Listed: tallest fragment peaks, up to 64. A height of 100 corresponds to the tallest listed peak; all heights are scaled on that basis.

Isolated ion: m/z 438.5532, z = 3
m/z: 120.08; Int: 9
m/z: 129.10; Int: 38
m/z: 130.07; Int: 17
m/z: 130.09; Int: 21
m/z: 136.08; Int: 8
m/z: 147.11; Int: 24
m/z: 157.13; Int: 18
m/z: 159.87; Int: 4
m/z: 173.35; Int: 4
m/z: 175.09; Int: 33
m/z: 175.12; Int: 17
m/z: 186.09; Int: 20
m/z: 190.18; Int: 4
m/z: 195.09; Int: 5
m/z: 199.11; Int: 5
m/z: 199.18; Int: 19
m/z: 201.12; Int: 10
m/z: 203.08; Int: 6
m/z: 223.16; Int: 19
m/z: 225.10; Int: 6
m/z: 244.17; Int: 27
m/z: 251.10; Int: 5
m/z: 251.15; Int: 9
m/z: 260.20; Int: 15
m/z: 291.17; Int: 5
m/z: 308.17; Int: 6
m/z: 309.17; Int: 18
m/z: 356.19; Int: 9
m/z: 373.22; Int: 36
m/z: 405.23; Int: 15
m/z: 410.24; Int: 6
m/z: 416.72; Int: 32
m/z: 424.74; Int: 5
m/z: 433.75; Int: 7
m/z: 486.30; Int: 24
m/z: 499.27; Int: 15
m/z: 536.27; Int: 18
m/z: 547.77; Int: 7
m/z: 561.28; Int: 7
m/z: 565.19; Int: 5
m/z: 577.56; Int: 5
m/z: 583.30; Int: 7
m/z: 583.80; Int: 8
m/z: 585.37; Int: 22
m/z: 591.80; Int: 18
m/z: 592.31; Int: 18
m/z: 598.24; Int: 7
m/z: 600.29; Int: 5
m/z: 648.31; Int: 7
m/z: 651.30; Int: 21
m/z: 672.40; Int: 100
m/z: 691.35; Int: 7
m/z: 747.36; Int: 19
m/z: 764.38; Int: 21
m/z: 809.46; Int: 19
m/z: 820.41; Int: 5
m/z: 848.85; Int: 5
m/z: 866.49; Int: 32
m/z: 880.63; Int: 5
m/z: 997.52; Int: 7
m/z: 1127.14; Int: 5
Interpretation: MANMGHSVLPTR
P(correct): 99%
Lower-ranked matches: none found
Formula: C54H92N18O16S2; Precursor error: -0.2 ppm; Matched intensity: 46%; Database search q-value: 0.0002; Observed mass: 1312.638 Da; Order taken from the database: P10-T11
Peak annotations:
175.09	a2
175.12	y1
186.09	int(AN)
195.09	int(GH)
199.11	int(PT)
203.08	b2
225.10	int(HS)
356.19	y3-NH3
373.22	y3
405.23	y7^2
424.74	y8-H2O^2
433.75	y8^2
486.30	y4
499.27	y9^2
547.77	y10-NH3^2
583.30	y11-NH3^2
585.37	y5
591.80	y11^2
672.40	y6
809.46	y7
866.49	y8
997.52	y9

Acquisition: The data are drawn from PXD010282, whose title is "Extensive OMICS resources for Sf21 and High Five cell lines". The study's record names Spodoptera frugiperda and Trichoplusia ni. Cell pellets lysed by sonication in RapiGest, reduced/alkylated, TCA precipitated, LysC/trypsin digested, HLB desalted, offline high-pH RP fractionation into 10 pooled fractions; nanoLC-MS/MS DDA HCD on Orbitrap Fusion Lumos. Conditions of this sample: strain: High Five; material: cells; extract: tryptic peptides, high pH reversed-phase prefractionated; method: MaxQuant Andromeda peak list, HCD FTMS. The proteins were cleaved with trypsin. Fragments with a clear isotope pattern were recalculated as singly charged ions.